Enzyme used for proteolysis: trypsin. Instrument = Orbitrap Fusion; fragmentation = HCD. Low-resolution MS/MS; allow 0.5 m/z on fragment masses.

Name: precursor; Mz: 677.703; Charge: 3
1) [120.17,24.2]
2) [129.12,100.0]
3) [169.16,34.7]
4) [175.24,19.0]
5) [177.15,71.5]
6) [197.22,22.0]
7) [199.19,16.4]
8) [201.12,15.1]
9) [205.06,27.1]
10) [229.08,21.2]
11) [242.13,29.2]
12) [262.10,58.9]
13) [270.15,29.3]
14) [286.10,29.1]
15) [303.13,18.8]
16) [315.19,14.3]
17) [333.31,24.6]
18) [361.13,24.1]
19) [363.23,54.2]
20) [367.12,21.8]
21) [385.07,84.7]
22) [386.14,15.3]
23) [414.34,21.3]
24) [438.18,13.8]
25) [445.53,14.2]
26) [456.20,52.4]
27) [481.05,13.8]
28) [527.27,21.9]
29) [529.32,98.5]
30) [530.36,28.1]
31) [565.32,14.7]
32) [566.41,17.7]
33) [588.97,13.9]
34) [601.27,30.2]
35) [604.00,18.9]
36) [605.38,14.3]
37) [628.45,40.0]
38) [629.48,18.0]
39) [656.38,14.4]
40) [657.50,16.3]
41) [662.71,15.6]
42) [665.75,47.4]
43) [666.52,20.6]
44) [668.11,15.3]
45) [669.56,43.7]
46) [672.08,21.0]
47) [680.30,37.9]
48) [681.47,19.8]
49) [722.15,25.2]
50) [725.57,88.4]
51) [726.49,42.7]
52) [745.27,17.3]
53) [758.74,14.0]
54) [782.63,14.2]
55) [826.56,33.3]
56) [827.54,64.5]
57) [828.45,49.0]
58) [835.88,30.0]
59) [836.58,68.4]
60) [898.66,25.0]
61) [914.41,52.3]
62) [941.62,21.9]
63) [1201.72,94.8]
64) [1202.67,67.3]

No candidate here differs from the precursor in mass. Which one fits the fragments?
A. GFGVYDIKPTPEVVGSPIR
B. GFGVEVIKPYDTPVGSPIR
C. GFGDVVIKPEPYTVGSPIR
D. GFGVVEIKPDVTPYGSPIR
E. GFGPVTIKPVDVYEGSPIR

Option B, GFGVEVIKPYDTPVGSPIR. b and y ion matches: 9 for A, 18 for B, 9 for C, 14 for D and 10 for E.

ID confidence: 0.99
Fragment matches: immonium F at 120.17; y1+ at 175.24; a2+ at 177.15; b2+ at 205.06; b3+ at 262.10; b4+ at 361.13; y3+ at 385.07; y3+ iso1 at 386.14; y5+ at 529.32; y5+ iso1 at 530.36; y11++ at 601.27; y6+ at 628.45; y6+ iso1 at 629.48; y12++ at 665.75; precursor-H2O+++ at 672.08; y13++ at 722.15; y7+ at 725.57; y7+ iso1 at 726.49; y8+ at 826.56; y15++ at 835.88; y17++ at 914.41; y9+ at 941.62; y11+ at 1201.72; y11+ iso1 at 1202.67